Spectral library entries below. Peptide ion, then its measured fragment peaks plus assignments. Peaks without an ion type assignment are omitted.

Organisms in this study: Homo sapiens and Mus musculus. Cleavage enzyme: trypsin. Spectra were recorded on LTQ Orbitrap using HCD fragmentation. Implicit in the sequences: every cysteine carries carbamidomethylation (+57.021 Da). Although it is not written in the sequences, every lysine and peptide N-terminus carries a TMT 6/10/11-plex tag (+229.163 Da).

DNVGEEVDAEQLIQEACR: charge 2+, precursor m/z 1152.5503
133.042 (64) <imm(C(cam))>
158.092 (80) <y1-NH3>
175.118 (322) <y1>
187.071 (89) <internal-GE>
230.169 (518) <whole tag>
232.074 (67) <internal-AC>
240.097 (80) <internal-EQ-H2O>
242.149 (111) <internal-QL>
258.108 (140) <internal-EQ>
316.113 (134) <internal-GEE>
318.122 (229) <y2-NH3>
329.145 (215) <internal-AEQ>
335.149 (80) <y2>
345.196 (704) <b1>
371.191 (77) <internal-EQL>
389.159 (95) <y3-NH3>
406.186 (350) <y3>
415.181 (64) <internal-VGEE>
431.244 (387) <a2>
442.228 (74) <internal-AEQL>
459.239 (812) <b2>
530.312 (557) <a3>
535.228 (122) <y4>
558.307 (397) <b3>
615.328 (279) <b4>
646.259 (97) <y5-NH3>
663.285 (188) <y5>
716.375 (214) <a5>
744.371 (525) <b5>
776.369 (173) <y6>
845.418 (196) <a6>
873.413 (686) <b6>
889.453 (130) <y7>
944.485 (60) <a7>
972.481 (258) <b7>
1000.485 (93) <y8-NH3>
1017.511 (268) <y8>
1070.481 (62) <b8-NH3>
1087.507 (701) <b8>
1143.542 (63) <p-H2O^2>
1146.554 (131) <y9>
1158.545 (202) <b9>
1217.590 (1000) <y10>
1287.585 (301) <b10>
1315.588 (63) <y11-NH3>
1332.616 (222) <y11>
1415.643 (181) <b11>
1431.684 (170) <y12>
1528.726 (81) <b12>
1560.726 (150) <y13>
1746.788 (275) <y15>
1845.860 (71) <y16>
1959.898 (123) <y17>
Confidence: almost certain

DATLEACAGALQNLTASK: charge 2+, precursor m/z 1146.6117
228.133 (71) <internal-NL>
230.169 (1000) <whole tag>
345.198 (476) <b1>
356.192 (89) <internal-LQN>
376.276 (436) <y1>
388.241 (187) <a2>
416.236 (294) <b2>
463.309 (428) <y2>
489.288 (199) <a3>
499.273 (137) <b3-H2O>
517.283 (746) <b3>
534.347 (321) <y3>
602.371 (384) <a4>
612.356 (76) <b4-H2O>
630.367 (369) <b4>
635.394 (371) <y4>
731.414 (150) <a5>
748.477 (162) <y5>
759.409 (739) <b5>
830.447 (358) <b6>
862.521 (157) <y6>
863.523 (160) <y6+i>
962.480 (134) <a7>
963.485 (158) <a7+i>
990.478 (166) <b7>
990.579 (118) <y7>
1061.513 (97) <b8>
1118.535 (192) <b9>
1189.571 (160) <b10>
Confidence: almost certain

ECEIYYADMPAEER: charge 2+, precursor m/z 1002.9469
112.087 (59) <imm(R-NH3)>
136.075 (208) <imm(Y)>
141.102 (54) <internal-PA-CO>
158.092 (109) <y1-NH3>
169.097 (121) <internal-PA>
175.119 (460) <y1>
201.086 (42) <internal-AE>
230.170 (743) <whole tag>
286.151 (46) <y2-H2O>
287.135 (51) <y2-NH3>
290.080 (104) <internal-CE>
298.139 (158) <internal-PAE>
299.139 (53) <internal-YY-CO>
300.137 (62) <internal-MPA>
304.161 (358) <y2>
327.134 (51) <internal-YY>
331.217 (215) <a1>
350.134 (77) <internal-YAD>
359.212 (272) <b1>
398.167 (76) <internal-YYA>
427.181 (67) <internal-PAEE>
429.179 (54) <internal-MPAE>
491.248 (142) <a2>
504.241 (56) <y4>
519.242 (200) <b2>
584.266 (160) <y5-NH3>
601.292 (195) <y5>
620.289 (387) <a3>
648.284 (761) <b3>
714.322 (69) <y6-H2O>
715.304 (109) <y6-NH3>
732.332 (1000) <y6>
733.372 (200) <a4>
761.367 (484) <b4>
847.358 (44) <y7>
896.434 (147) <a5>
918.396 (53) <y8>
924.430 (399) <b5>
1059.495 (57) <a6>
1081.457 (114) <y9>
1087.493 (104) <b6>
1158.528 (72) <b7>
1244.519 (130) <y10>
1273.553 (332) <b8>
1357.598 (84) <y11>
1404.595 (42) <b9>
1646.671 (58) <y13>
Confidence: almost certain

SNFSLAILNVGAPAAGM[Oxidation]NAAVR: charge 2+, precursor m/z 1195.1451
158.092 (55) <y1-NH3>
169.097 (40) <internal-AP>
175.119 (247) <y1>
230.170 (360) <whole tag>
240.134 (59) <internal-APA>
257.160 (43) <y2-NH3>
289.207 (74) <a1>
297.155 (58) <internal-GAPA>
317.202 (133) <b1>
328.197 (37) <y3-NH3>
345.224 (45) <y3>
403.250 (94) <a2>
416.261 (63) <y4>
431.245 (301) <b2>
513.277 (60) <y5-NH3>
530.303 (110) <y5>
550.318 (363) <a3>
578.313 (277) <b3>
637.350 (171) <a4>
647.335 (135) <b4-H2O>
665.345 (674) <b4>
670.361 (52) <y7-CH4SO>
741.399 (57) <y8-CH4SO>
750.434 (271) <a5>
760.418 (136) <b5-H2O>
778.429 (608) <b5>
821.471 (109) <a6>
831.455 (44) <b6-H2O>
832.439 (57) <b6-NH3>
849.465 (1000) <b6>
909.488 (300) <y10-CH4SO>
934.554 (86) <a7>
962.549 (428) <b7>
980.525 (69) <y11-CH4SO>
1037.546 (339) <y12-CH4SO>
1075.633 (191) <b8>
1136.614 (152) <y13-CH4SO>
1163.145 (71) <p-CH4SO^2>
1189.676 (158) <b9>
1250.656 (278) <y14-CH4SO>
1288.744 (48) <b10>
1345.760 (58) <b11>
1363.740 (307) <y15-CH4SO>
1476.823 (197) <y16-CH4SO>
1547.861 (209) <y17-CH4SO>
1660.945 (63) <y18-CH4SO>
1747.973 (78) <y19-CH4SO>
1895.046 (39) <y20-CH4SO>
Confidence: almost certain